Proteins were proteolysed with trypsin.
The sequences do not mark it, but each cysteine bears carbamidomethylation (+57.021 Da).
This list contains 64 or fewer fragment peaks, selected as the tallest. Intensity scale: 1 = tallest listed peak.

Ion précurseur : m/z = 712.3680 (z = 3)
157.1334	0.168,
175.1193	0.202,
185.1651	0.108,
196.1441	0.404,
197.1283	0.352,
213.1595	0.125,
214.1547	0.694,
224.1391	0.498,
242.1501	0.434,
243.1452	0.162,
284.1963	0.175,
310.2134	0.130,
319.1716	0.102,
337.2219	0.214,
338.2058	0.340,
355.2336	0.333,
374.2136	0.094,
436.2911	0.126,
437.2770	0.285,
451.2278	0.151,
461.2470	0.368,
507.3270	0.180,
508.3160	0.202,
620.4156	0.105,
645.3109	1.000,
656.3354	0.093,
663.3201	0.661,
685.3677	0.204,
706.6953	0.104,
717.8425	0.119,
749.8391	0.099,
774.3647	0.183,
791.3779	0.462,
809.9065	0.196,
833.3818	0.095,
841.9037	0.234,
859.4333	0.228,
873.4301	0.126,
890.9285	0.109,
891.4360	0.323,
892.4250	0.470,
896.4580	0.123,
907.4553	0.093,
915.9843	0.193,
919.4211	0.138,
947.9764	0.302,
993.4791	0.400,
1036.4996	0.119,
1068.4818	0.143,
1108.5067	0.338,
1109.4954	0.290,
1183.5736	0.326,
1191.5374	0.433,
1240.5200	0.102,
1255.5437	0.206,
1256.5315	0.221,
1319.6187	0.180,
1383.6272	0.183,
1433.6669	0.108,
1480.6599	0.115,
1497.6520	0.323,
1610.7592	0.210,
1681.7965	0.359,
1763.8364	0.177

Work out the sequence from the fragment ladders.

With a charge of 3+, the precursor at m/z 712.3680 amounts to 2134.082 Da as a neutral molecule.

From a start of water plus a proton (19.018), the y ions read from the C-terminal end:
y1 175.1193: +156.1015 = R
y3 374.2136: +199.0943 = a mass that would fit A + Q
y4 461.2470: +87.0334 = S
y(n) 663.3201: +202.0731 = a mass that would fit A + M, or D + S
y(n) 791.3779: +128.0578 = Q
y(n) 892.4250: +101.0471 = T
y(n) 993.4791: +101.0541 = T
y(n) 1108.5067: +115.0276 = D
y(n) 1255.5437: +147.0370 = M(+15.99)
y(n) 1383.6272: +128.0835 = K
y(n) 1610.7592: +227.1320 = a mass that would fit A + R, or L/I + N, or Q + V
y(n) 1681.7965: +71.0373 = A
Between the last y ion and the whole peptide (MH+): 453.29 = an unresolved gap

b series read N-terminus first; origin at a proton (1.007):
b2 242.1501: +241.1428 = a mass that would fit L/I + Q
b3 355.2336: +113.0835 = L/I

Across the two ladders, b 355.2336 to the complement of y 1681.7965: 99.07 = V

Sequence with mass gaps: [gap 241.1428]LVA[gap 227.1320]KM(ox)DTTQ[gap 202.0731]S[gap 199.0943]R. I and L are not distinguished.

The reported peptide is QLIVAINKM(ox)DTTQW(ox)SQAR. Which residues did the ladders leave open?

241.1428 = QL (calculated 241.143)
227.1320 = IN (calculated 227.127)
202.0731 = W(ox) (calculated 202.074)
199.0943 = QA (calculated 199.096)
Whole peptide: calculated 2134.084 Da, measured 2134.082.

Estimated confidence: 90%
Fragment ions:
175.12 y_1+
374.21 y_3+
461.25 y_4+
663.32 y_5+
791.38 y_6+
892.43 y_7+
993.48 y_8+
1108.51 y_9+
1255.54 y_10+
1383.63 y_11+
1610.76 y_13+
1681.80 y_14+
890.93 y_15++
242.15 b_2+
355.23 b_3+
645.31 y_5-H2O+
1191.54 y_10-CH4SO+
1433.67 y_12-CH4SO+
1480.66 y_12-NH3+
1763.84 y_15-NH3+
224.14 b_2-H2O+
337.22 b_3-H2O+
338.21 b_3-NH3+
436.29 b_4-H2O+
437.28 b_4-NH3+
507.33 b_5-H2O+
508.32 b_5-NH3+
620.42 b_6-H2O+
214.15 a_2+
706.70 parent-NH3+++
185.17 IV-CO internal
213.16 IV internal
243.15 NK internal
284.20 IVA internal